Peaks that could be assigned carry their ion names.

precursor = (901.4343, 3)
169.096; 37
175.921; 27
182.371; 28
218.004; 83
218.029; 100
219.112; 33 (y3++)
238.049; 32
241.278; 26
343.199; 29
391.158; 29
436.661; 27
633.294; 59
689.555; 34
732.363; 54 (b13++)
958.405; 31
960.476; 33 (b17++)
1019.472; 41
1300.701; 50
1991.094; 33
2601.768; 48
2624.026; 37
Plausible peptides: {"SEGLYRVSGFTEHIEDVKM[+15.9949]AFDR": 0.60}

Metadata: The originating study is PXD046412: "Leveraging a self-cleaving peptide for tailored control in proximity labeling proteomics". Species sampled: Homo sapiens. Sample conditions: material: cells; extract: streptavidin pull-down of biotinylated proteins. Enzymatic digestion was performed using trypsin. What were the spectra measured on? Q Exactive HF. Note that fragments of known charge are reported as if singly charged.